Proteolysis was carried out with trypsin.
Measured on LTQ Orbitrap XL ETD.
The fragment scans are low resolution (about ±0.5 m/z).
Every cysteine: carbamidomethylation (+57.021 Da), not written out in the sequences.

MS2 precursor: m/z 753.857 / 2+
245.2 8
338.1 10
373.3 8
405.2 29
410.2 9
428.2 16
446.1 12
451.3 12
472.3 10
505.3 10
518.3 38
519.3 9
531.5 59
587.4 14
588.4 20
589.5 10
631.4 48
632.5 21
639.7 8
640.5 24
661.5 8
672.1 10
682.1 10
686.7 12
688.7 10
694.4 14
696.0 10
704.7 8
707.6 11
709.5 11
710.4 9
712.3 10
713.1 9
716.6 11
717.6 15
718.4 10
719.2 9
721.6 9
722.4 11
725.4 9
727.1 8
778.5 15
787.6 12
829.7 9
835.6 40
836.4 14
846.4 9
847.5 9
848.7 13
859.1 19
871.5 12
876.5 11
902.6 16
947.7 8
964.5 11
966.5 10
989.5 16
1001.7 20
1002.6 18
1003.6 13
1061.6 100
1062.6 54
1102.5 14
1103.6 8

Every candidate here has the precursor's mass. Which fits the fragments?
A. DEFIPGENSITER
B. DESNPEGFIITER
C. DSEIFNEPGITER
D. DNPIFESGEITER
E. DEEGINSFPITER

The answer is B. How many b and y ions does each candidate match? 12 for A, 16 for B, 10 for C, 9 for D and 7 for E.

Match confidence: secure
Assigned peaks: y3 (405.2), y4 (518.3), y5 (631.4), y6 (778.5), y7 (835.6), y8 (964.5), y9 (1061.6), y9^2+ (531.5), y10^2+ (588.4), b2 (245.2), b4 (446.1), b9 (989.5), b10 (1102.5), b4-H2O (428.2), y4 13C (519.3), y5 13C (632.5), y7 13C (836.4), y9 13C (1062.6), b10 13C (1103.6)